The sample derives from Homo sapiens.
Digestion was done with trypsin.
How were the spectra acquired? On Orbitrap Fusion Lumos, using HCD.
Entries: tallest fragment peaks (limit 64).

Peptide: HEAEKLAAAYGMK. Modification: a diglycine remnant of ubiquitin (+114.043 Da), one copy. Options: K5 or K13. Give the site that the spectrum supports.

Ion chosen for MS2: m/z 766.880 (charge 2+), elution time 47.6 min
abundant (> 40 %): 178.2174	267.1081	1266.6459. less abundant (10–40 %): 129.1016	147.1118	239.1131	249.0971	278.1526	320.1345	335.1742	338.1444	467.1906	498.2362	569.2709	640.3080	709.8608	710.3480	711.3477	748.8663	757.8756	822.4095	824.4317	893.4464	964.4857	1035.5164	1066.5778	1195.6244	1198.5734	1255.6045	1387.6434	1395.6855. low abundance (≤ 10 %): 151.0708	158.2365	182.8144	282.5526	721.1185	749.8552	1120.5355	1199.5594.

Evidence: y3+ at 335.1742, b6+ at 822.4095 and y8+ at 824.4317. Fits K5. Does not fit K13. The modification is placed on K5, which gives HEAEK[GG]LAAAYGMK.

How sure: very strong, 99%
Matched peaks: 1266.6459 [y11+], 267.1081 [b2+], 824.4317 [y8+], 1395.6855 [y12+], 335.1742 [y3+], 757.8756 [precursor-H2O++], 822.4095 [b6+], 239.1131 [a2+], 640.3080 [y6+], 1198.5734 [b10+], 711.3477 [y7+], 569.2709 [y5+], 147.1118 [y1+], 498.2362 [y4+], 1066.5778 [y9+], 1035.5164 [b9+], 249.0971 [b2-H2O+], 338.1444 [b3+], 467.1906 [b4+], 1195.6244 [y10+], 893.4464 [b7+], 320.1345 [b3-H2O+], 129.1016 [y1-H2O+], 278.1526 [y2+], 964.4857 [b8+], 1255.6045 [b11+]